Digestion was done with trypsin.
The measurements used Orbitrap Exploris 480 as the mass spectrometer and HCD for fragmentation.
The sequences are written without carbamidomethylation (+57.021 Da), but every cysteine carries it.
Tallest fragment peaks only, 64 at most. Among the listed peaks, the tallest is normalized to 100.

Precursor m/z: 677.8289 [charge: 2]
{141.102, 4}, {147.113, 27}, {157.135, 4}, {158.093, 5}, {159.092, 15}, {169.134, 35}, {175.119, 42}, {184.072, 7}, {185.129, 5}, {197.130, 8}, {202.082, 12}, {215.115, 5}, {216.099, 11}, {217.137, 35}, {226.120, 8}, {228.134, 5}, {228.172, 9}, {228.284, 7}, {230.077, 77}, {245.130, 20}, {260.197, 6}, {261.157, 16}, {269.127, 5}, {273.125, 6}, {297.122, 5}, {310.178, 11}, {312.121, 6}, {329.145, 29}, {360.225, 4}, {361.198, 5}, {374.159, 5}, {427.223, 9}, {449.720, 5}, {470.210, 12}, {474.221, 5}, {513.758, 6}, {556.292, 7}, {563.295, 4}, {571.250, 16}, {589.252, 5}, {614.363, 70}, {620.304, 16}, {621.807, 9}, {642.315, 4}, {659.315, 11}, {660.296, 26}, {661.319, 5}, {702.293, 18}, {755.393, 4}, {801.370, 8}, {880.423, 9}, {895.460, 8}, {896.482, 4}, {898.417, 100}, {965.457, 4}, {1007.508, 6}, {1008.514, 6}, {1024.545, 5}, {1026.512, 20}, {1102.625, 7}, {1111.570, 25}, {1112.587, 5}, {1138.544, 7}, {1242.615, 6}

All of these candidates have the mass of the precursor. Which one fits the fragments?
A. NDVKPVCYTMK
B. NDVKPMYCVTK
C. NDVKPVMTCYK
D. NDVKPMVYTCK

C, sequence NDVKPVMTCYK. Matched b and y ion counts: 10 for A, 9 for B, 13 for C and 10 for D.

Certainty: 99%
What each peak is: {"y7": 898.417, "b2": 230.077, "int PV-CO": 169.134, "b3": 329.145, "y1": 147.113, "y8": 1026.512, "y5": 702.293, "y4": 571.250, "a2": 202.082, "y3": 470.210, "y2": 310.178, "y7-H2O": 880.423, "int VK": 228.172, "int PV": 197.130, "y6": 801.370, "y8^2": 513.758, "y8-H2O": 1008.514, "b3-NH3": 312.121, "y7^2": 449.720, "int PVMTC": 589.252, "y9^2": 563.295}